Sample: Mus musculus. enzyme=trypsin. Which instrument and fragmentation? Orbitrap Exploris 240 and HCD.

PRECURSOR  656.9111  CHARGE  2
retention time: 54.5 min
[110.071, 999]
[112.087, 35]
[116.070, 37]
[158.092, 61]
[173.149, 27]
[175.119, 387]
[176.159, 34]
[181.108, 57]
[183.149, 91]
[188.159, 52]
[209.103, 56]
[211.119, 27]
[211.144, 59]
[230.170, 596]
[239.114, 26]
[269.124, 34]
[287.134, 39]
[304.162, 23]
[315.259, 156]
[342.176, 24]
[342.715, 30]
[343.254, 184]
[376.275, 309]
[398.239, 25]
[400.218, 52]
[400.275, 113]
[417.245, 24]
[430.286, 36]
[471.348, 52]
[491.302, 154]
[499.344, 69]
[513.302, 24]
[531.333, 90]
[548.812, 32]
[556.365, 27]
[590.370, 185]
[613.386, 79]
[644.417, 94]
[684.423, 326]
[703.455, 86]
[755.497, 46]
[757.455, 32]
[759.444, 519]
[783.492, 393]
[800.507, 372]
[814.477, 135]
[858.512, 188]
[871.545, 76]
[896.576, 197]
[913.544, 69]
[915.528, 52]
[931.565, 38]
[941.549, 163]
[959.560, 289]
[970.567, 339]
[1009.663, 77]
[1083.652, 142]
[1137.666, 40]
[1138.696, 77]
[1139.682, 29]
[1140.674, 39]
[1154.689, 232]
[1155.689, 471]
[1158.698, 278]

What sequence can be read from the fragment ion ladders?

The precursor's neutral mass is 1311.808 Da, given m/z 656.9111 and charge 2+.

Start at 19.018 (water plus a proton) and follow the y series from the C-terminus:
y1 175.119: +156.101 = R
y2 304.162: +129.043 = E
y3 417.245: +113.083 = L/I
y ion 757.455: +340.210 = an open gap
y ion 814.477: +57.022 = G
y ion 913.544: +99.067 = V
y ion 970.567: +57.023 = G
The last y ion falls 342.25 short of MH+, which corresponds to L/I with the terminal +229.16

Start at 1.007 (a proton) and follow the b series from the N-terminus:
b1 343.254: +342.247 = L/I with the terminal +229.16
b2 400.275: +57.021 = G
b3 499.344: +99.069 = V
b4 556.365: +57.021 = G
b5 613.386: +57.021 = G
b6 684.423: +71.037 = A
b7 783.492: +99.069 = V
b8 896.576: +113.084 = L/I
b9 1009.663: +113.087 = L/I
b10 1138.696: +129.033 = E
Last b ion to MH+ minus water: 156.11 = R

The match is the peptide (tmt)-LGVGGAVLLER. Its calculated mass is 1311.808 Da. The ladders do not distinguish L from I.

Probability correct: 99%
What each peak is: 230.170 [whole tag], 783.492 [b7], 175.119 [y1], 970.567 [y10], 684.423 [b6], 896.576 [b8], 343.254 [b1], 315.259 [a1], 814.477 [y8], 400.275 [b2], 613.386 [b5], 1009.663 [b9], 1138.696 [b10], 913.544 [y9], 499.344 [b3], 158.092 [y1-NH3], 471.348 [a3], 400.218 [y3-NH3], 755.497 [a7], 287.134 [y2-NH3], 112.087 [R-NH3 immonium], 757.455 [y7], 556.365 [b4], 513.302 [y4-NH3], 417.245 [y3], 304.162 [y2]
Probably co-isolated: (tmt)-LSTLDVTHAPLVDK(tmt), charge 3, m/z 656.39; its peaks: 376.275 [y1], 430.286 [b2], 491.302 [y2], 531.333 [b3], 590.370 [y3], 644.417 [b4], 703.455 [y4], 759.444 [b5], 800.507 [y5], 858.512 [b6], 871.545 [y6], 959.560 [b7]